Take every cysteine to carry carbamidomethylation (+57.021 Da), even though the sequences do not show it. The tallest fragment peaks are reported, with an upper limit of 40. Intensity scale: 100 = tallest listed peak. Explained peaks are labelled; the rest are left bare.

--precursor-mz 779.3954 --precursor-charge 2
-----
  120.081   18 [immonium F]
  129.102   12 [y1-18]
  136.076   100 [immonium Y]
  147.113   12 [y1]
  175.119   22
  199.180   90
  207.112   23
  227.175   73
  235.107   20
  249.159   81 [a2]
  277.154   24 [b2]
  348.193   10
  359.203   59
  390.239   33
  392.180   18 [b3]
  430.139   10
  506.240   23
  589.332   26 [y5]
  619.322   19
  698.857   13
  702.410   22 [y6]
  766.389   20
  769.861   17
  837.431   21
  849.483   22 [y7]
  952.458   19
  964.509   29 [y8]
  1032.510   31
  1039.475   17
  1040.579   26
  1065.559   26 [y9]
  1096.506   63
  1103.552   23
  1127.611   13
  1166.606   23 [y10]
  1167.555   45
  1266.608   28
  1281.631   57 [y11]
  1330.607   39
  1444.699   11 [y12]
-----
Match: IYDTTDFINQSIK [confident, 99%]
Modifications: none
Elemental formula: C70H108N16O24
Precursor error: +2.6 ppm
Explained intensity: 39%
Cleavages seen: 9 of 12
Probably co-isolated: LIYAGSDAFLM[Oxidation]PSR, 2+, precursor 778.89. Ions: y1 175.12, b2 227.18, y3 359.20, b3 390.24, y4 506.24, y5 619.32, y6 766.39, y7 837.43, y8 952.46, y10 1096.51, y12 1330.61

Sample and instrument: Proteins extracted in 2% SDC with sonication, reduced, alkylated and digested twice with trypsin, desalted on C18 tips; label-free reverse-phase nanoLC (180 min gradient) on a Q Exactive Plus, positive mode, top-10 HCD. Proteins were cut into peptides with trypsin. Fragmentation by HCD.